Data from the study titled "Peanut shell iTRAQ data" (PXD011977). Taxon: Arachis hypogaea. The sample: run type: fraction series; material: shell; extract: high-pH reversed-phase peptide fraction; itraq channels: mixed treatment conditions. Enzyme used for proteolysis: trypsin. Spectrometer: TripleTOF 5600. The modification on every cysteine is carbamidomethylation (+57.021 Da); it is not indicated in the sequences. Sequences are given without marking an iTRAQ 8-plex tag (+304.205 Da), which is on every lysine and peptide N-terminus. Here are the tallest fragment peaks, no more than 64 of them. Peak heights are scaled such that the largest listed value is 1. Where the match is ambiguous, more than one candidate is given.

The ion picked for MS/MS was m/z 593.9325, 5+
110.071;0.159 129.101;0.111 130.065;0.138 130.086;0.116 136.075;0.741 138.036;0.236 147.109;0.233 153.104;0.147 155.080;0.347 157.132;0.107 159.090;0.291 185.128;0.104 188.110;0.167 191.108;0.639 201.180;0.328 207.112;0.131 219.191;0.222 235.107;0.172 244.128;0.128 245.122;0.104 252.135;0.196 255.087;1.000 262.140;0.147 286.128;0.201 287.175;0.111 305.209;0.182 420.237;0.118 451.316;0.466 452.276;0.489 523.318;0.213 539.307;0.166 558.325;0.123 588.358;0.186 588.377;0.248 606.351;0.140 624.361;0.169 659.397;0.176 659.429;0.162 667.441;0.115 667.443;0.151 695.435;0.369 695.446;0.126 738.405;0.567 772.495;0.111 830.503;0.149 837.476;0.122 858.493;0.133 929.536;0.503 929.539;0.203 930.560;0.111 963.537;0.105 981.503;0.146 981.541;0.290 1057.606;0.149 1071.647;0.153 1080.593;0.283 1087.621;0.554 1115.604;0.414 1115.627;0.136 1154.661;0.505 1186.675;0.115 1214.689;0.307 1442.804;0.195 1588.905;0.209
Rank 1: FATNVSGVYAIGDVIPGPMLAHK (99%)
Modifications: only the fixed ones
Formula: C122[13C]14H217N33[15N]2O36S
Monoisotopic mass: 2964.6357 Da
Share of listed intensity explained: 34%
Cleavages seen: 12 of 22
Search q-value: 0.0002
Precursor neutral mass: 2964.626 Da
Order taken from the database: S6-G7, Y9-I15, G17-M19, L20-A21
Fragment matches:
110.071 imm H
136.075 imm Y
244.128 internal-VSG
252.135 internal-PGP
305.209 cleaved tag
451.316 y1
452.276 b1
523.318 b2
588.377 y2
606.351 b3-H2O
624.361 b3
738.405 b4
772.495 y4
837.476 b5
981.541 b7
1057.606 y7
1080.593 b8
1154.661 y8